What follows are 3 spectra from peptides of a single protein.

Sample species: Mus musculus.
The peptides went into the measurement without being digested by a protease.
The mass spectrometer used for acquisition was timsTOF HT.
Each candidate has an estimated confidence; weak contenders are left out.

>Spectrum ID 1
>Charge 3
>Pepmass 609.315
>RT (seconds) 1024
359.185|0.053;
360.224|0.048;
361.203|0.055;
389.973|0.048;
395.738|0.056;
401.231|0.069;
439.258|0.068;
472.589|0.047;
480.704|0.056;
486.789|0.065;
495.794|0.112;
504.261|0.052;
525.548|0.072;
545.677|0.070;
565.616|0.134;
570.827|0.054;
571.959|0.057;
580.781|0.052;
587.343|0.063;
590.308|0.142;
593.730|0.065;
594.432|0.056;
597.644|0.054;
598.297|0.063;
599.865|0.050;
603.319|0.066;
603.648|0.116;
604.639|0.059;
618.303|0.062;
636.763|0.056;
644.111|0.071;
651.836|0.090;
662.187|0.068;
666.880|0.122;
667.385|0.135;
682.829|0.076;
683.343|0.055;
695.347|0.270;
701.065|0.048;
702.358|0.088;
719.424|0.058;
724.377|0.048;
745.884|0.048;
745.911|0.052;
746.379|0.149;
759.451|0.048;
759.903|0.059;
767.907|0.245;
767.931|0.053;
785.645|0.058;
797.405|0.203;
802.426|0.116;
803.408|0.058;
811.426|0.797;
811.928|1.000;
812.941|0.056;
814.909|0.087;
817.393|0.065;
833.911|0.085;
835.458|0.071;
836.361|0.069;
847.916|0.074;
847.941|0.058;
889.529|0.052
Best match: GFSSDARDLSAKETKTL
Match confidence: 0.99
Identified fragments: 719.42 -> y6; 360.22 -> y6²⁺; 395.74 -> y7²⁺; 439.26 -> y8²⁺; 495.79 -> y9²⁺; 666.88 -> y12²⁺; 724.38 -> y13²⁺; 767.91 -> y14²⁺; 811.43 -> y15²⁺; 590.31 -> y16³⁺; 836.36 -> b8; 618.30 -> b12²⁺; 682.83 -> b13²⁺; 797.41 -> b15²⁺; 847.92 -> b16²⁺; 486.79 -> y9-H2O²⁺; 802.43 -> y15-H2O²⁺; 603.32 -> precursor-H2O³⁺; 603.65 -> precursor-NH3³⁺; 667.39 -> y12²⁺ M+1; 811.93 -> y15²⁺ M+1

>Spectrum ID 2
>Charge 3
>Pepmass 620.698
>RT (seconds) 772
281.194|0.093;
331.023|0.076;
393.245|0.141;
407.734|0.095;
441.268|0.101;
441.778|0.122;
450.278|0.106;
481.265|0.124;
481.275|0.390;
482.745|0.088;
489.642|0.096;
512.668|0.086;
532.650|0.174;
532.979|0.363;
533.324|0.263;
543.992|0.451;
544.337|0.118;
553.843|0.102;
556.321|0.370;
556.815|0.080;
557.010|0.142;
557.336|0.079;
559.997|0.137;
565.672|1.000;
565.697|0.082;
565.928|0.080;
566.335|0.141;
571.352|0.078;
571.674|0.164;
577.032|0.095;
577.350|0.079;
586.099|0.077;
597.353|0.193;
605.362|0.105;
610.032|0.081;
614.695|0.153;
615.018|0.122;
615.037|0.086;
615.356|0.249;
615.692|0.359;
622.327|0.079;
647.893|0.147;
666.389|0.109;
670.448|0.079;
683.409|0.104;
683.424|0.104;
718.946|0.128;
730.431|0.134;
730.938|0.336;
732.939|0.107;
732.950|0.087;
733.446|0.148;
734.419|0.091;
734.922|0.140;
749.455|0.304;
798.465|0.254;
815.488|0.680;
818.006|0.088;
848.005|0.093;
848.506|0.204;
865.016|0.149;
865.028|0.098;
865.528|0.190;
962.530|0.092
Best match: MVGLKKKNPDEVKKVF
Match confidence: 0.99
Identified fragments: 393.25 -> y3; 749.46 -> y6; 481.28 -> y8²⁺; 666.39 -> y11²⁺; 730.43 -> y12²⁺; 815.49 -> y14²⁺; 543.99 -> y14³⁺; 865.03 -> y15²⁺; 450.28 -> b8²⁺; 556.32 -> b10²⁺; 734.42 -> b13²⁺; 798.47 -> b14²⁺; 848.01 -> b15²⁺; 441.27 -> b8-H2O²⁺; 614.70 -> precursor-H2O³⁺; 615.02 -> precursor-NH3³⁺; 615.36 -> precursor-NH3³⁺ M+1; 615.69 -> precursor-NH3³⁺ M+2; 734.92 -> b13²⁺ M+1; 865.53 -> y15²⁺ M+1

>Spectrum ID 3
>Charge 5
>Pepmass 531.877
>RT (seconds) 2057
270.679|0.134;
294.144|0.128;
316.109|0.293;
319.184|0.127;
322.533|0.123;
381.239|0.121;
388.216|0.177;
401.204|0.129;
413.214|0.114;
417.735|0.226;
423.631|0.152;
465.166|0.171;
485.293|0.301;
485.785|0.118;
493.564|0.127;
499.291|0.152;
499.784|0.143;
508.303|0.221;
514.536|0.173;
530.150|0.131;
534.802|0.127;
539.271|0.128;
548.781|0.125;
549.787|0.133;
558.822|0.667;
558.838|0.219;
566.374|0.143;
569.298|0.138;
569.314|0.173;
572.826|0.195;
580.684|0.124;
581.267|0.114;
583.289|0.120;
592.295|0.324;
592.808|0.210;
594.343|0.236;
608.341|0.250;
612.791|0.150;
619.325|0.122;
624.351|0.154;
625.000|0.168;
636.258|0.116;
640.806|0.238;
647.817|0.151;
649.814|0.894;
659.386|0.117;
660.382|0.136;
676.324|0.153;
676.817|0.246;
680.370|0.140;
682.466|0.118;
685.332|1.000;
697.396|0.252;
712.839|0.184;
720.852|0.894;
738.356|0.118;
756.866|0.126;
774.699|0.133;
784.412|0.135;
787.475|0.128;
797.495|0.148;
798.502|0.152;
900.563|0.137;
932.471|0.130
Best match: AEDIKKAIGAFAAADSFDHKKFFQ
Match confidence: 0.99
Identified fragments: 294.14 -> y2; 569.31 -> y4; 697.40 -> y5; 417.74 -> y6²⁺; 548.78 -> y8²⁺; 592.30 -> y9²⁺; 649.81 -> y10²⁺; 685.33 -> y11²⁺; 720.85 -> y12²⁺; 316.11 -> b3; 499.29 -> b10²⁺; 572.83 -> b11²⁺; 608.34 -> b12²⁺; 680.37 -> y5-NH3; 932.47 -> y7-NH3; 583.29 -> y9-H2O²⁺; 640.81 -> y10-H2O²⁺; 676.32 -> y11-H2O²⁺; 676.82 -> y11-NH3²⁺; 465.17 -> internal DSFD

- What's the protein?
  Parvalbumin alpha (Pvalb, P32848).

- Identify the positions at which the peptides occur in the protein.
  AEDIKKAIGAFAAADSFDHKKFFQ (9-32), MVGLKKKNPDEVKKVF (33-48), GFSSDARDLSAKETKTL (70-86).

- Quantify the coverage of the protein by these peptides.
  57 of 110 amino acid residues (52%).